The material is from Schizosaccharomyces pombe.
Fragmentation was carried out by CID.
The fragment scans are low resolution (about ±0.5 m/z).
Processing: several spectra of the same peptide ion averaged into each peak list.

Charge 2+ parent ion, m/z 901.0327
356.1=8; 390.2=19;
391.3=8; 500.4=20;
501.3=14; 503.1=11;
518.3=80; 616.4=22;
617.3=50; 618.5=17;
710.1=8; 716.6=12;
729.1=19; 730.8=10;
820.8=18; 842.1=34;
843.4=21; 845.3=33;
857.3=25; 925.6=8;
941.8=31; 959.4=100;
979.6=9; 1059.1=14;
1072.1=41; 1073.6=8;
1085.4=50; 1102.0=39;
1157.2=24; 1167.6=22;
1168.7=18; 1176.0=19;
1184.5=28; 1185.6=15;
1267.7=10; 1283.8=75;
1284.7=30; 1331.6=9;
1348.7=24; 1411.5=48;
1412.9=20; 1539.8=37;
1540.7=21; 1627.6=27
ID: LLLLYLLNEVVQQSR
Estimated probability: 0.99
Close rivals: nothing close
Molecular formula: C83H141N21O23
Calculated mass: 1800.0509 Da
Share of listed intensity explained: 57%
Bonds covered: 9 of 14
Protein: UPF0400 protein C337.03 (SPBC337.03, O74814)
Protein positions: 56-70
Species: Schizosaccharomyces pombe
Ion assignments:
356.1=8 (n/a); 390.2=19 (y3);
391.3=8 (n/a); 500.4=20 (n/a);
501.3=14 (n/a); 503.1=11 (n/a);
518.3=80 (y4); 616.4=22 (b5);
617.3=50 (y5); 618.5=17 (n/a);
710.1=8 (n/a); 716.6=12 (y6);
729.1=19 (n/a); 730.8=10 (n/a);
820.8=18 (n/a); 842.1=34 (n/a);
843.4=21 (n/a); 845.3=33 (y7);
857.3=25 (n/a); 925.6=8 (n/a);
941.8=31 (n/a); 959.4=100 (y8);
979.6=9 (n/a); 1059.1=14 (n/a);
1072.1=41 (n/a); 1073.6=8 (n/a);
1085.4=50 (b9); 1102.0=39 (n/a);
1157.2=24 (n/a); 1167.6=22 (b10-17 or y10-18);
1168.7=18 (n/a); 1176.0=19 (n/a);
1184.5=28 (b10); 1185.6=15 (n/a);
1267.7=10 (n/a); 1283.8=75 (b11);
1284.7=30 (b11 iso1); 1331.6=9 (y11-17);
1348.7=24 (y11); 1411.5=48 (b12);
1412.9=20 (n/a); 1539.8=37 (b13);
1540.7=21 (b13 iso1); 1627.6=27 (n/a)